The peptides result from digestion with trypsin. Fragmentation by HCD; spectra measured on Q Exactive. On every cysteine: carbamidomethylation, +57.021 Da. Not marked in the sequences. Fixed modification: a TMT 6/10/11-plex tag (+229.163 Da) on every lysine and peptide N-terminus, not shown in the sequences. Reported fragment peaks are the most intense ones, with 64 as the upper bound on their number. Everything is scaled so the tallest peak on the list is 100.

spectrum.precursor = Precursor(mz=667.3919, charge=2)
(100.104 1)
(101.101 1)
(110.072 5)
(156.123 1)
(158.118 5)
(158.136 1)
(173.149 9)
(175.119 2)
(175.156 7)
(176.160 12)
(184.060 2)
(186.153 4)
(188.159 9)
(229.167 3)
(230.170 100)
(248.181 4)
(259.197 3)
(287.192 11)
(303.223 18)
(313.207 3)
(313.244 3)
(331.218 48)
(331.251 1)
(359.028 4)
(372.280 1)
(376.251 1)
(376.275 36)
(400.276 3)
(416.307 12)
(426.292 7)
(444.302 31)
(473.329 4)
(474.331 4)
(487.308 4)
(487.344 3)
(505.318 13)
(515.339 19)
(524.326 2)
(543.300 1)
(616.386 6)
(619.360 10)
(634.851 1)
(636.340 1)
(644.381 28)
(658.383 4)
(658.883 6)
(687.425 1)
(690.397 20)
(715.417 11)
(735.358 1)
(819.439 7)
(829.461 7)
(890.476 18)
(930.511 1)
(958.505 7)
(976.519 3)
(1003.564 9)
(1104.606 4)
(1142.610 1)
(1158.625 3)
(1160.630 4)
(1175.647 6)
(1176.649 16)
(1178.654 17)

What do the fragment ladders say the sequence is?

The neutral mass of the precursor (m/z 667.3919, 2+) is 1332.769 Da.

y-ion series, C-terminus onward, starting at 19.018 (water plus a proton):
y1 376.275: +357.257 = K(+229.16)
y2 505.318: +129.043 = E
y3 619.360: +114.042 = N
y4 690.397: +71.037 = A
y5 819.439: +129.042 = E
y6 890.476: +71.037 = A
y7 1003.564: +113.088 = L/I
Last y -> MH+ (whole peptide): 330.21 = T with the terminal +229.16

b series (read from the N-terminus; start 1.007, a proton):
b1 331.218: +330.211 = T with the terminal +229.16
b2 444.302: +113.084 = L/I
b3 515.339: +71.037 = A
b4 644.381: +129.042 = E
b5 715.417: +71.036 = A
b6 829.461: +114.044 = N
b7 958.505: +129.044 = E
Subtract the last b ion from the whole peptide (MH+, less water): 357.26 = K(+229.16)

This spectrum was matched to TIAEANEK, which has a computed mass of 1332.765 Da. Caveat: nothing in these steps tells L from I.

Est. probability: 99%
Marked peaks:
* 376.28 = y1
* 505.32 = y2
* 619.36 = y3
* 690.40 = y4
* 819.44 = y5
* 890.48 = y6
* 1003.56 = y7
* 331.22 = b1
* 444.30 = b2
* 515.34 = b3
* 644.38 = b4
* 715.42 = b5
* 829.46 = b6
* 958.51 = b7
* 487.31 = y2-H2O
* 426.29 = b2-H2O
* 303.22 = a1
* 416.31 = a2
* 487.34 = a3
* 616.39 = a4
* 687.43 = a5
* 930.51 = a7
* 658.38 = prec-H2O^2
* 658.88 = prec-NH3^2
* 230.17 = whole tag